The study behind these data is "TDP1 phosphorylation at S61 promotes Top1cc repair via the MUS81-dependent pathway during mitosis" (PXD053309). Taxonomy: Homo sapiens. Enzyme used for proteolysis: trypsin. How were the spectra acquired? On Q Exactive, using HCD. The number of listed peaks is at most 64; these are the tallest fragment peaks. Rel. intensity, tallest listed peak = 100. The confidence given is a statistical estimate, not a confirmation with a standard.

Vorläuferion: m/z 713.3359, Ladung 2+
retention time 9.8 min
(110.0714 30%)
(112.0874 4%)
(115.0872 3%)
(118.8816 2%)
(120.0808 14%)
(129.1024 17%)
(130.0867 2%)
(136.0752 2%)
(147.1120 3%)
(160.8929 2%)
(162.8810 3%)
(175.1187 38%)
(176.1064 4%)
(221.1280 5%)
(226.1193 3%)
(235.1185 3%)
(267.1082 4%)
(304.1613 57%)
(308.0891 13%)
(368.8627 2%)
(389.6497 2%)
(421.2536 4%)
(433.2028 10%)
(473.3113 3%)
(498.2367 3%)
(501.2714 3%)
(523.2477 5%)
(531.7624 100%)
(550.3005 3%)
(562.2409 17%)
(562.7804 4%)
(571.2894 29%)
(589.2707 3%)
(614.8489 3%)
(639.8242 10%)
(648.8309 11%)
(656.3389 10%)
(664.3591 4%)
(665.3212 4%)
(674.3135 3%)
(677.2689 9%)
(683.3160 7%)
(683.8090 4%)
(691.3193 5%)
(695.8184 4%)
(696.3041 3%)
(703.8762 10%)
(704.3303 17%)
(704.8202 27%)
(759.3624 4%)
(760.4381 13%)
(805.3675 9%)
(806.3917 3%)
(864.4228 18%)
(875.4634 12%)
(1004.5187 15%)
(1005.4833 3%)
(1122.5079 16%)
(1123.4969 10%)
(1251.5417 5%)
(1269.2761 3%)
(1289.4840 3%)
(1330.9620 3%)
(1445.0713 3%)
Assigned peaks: 112.0874 = immonium R-NH3, 120.0808 = immonium F, 175.1187 = y1, 221.1280 = a2, 304.1613 = y2, 433.2028 = y3, 523.2477 = y8-NH3^2, 531.7624 = y8^2, 562.2409 = y4, 589.2707 = y9^2, 677.2689 = y5, 704.3303 = parent-H2O^2, 704.8202 = parent-NH3^2, 805.3675 = y6, 864.4228 = b7, 1122.5079 = b9, 1251.5417 = b10
Candidates, best first:
- FTDTRKDEQ[Deamidated]ER 0.99
Modified residues: deamidation on Q9
Formula: C58H92N18O24
Mass error: +2.8 ppm
Share of listed intensity explained: 55%
Backbone bonds with an ion: 8 of 10
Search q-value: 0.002
From protein: Elongation factor 2 (EEF2, P13639)
Location: 56-66
Precursor neutral mass: 1424.657 Da